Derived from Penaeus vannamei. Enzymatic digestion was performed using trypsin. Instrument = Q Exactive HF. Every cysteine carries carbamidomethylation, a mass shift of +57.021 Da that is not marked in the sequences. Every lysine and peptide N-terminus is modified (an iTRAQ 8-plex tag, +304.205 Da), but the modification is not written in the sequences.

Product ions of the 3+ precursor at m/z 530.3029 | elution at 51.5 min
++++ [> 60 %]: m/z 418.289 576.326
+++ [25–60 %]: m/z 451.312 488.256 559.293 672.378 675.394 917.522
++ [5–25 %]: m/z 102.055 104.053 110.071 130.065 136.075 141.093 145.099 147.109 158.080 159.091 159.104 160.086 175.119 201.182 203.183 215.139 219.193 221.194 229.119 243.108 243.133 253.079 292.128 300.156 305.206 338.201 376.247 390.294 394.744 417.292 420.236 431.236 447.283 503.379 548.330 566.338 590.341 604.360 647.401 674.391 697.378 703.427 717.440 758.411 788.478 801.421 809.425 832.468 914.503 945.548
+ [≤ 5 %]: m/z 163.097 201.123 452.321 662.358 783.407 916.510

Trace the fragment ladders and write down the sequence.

The 3+ precursor at m/z 530.3029 corresponds to a neutral mass of 1587.887 Da.

y series (read from the C-terminus; start 19.018, water plus a proton):
y1 175.119: +156.101 = R
y? 431.236: +256.117 = tentatively Q + Q
y? 488.256: +57.020 = G
y? 559.293: +71.037 = A
y? 672.378: +113.085 = L/I
y? 801.421: +129.043 = E
y? 914.503: +113.082 = L/I
From the last y ion to the intact peptide (MH+): 674.39 = an unresolved gap

Take a proton (1.007) as the start and read the b series from the N-terminus:
b1 376.247: +375.240 = A with the terminal +304.21
b2 447.283: +71.036 = A
b3 576.326: +129.043 = E
b4 675.394: +99.068 = V
b5 788.478: +113.084 = L/I
b6 917.522: +129.044 = E

Putting the steps together: AAEVLELAG<256.117>R. This is not a full sequence. L = Leu or Ile.

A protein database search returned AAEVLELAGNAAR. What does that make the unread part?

256.117: NAA, 256.117 by calculation
The peptide's calculated mass is 1587.889 Da.

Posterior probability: 0.99
Assignments: 102.06 -> imm(E); 175.12 -> y1; 243.11 -> int. AGN; 300.16 -> int. AEV; 376.25 -> b1; 431.24 -> y4; 447.28 -> b2; 488.26 -> y5; 548.33 -> a3; 559.29 -> y6; 576.33 -> b3; 647.40 -> a4; 672.38 -> y7; 675.39 -> b4; 783.41 -> y8-H2O; 788.48 -> b5; 801.42 -> y8; 914.50 -> y9; 917.52 -> b6